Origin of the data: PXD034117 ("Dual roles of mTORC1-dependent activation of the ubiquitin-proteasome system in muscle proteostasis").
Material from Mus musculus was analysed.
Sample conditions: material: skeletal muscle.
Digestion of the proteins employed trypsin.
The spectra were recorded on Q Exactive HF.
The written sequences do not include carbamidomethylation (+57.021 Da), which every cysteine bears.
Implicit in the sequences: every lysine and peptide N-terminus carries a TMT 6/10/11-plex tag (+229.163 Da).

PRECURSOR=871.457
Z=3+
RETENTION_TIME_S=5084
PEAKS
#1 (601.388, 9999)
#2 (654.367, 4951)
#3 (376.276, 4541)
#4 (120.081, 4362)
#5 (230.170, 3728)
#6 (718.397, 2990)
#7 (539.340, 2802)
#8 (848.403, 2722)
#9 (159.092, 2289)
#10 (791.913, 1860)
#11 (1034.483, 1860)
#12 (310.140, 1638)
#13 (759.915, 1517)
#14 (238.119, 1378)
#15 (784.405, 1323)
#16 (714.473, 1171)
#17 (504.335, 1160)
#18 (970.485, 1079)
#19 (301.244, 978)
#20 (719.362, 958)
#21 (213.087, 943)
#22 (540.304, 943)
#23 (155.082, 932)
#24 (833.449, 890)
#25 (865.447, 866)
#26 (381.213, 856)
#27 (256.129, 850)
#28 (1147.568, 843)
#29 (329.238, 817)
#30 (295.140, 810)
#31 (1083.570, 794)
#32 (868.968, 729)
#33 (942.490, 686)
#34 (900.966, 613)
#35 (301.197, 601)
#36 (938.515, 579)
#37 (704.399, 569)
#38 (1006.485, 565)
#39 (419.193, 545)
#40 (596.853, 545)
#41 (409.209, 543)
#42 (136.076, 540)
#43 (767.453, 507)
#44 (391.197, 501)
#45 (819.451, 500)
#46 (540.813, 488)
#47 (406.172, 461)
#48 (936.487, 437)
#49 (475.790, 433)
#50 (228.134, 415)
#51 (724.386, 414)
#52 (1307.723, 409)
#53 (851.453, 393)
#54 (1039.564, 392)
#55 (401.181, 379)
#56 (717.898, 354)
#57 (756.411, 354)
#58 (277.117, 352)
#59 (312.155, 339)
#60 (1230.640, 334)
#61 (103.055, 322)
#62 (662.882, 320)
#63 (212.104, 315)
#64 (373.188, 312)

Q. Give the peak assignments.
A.
376.276	y1 +K
504.335	y2 +Q
601.388	y3 +P
301.197	y3²⁺
714.473	y4 +I
329.238	b1 +V
719.362	b5
848.403	b6 +E
1034.483	b7 +W
1147.568	b8 +L
784.405	b6-CH4SO
970.485	b7-CH4SO
1083.570	b8-CH4SO
1230.640	b9-CH4SO
301.244	a1
1006.485	a7
865.447	p-H2O³⁺
155.082	int(GP)
212.104	int(GPG)
238.119	int(PGT-H2O)
256.129	int(PGT)
277.117	int(FE)
419.193	int(PGTY)
120.081	imm(F)
136.076	imm(Y)
159.092	imm(W)
230.170	cleaved tag

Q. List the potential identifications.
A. VM[Oxidation]AGDEWLFEGPGTYIPQK, 99%

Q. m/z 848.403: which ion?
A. Peak m/z 848.403 -> b6: the first 6 residues (VMAGDE), charge 1+.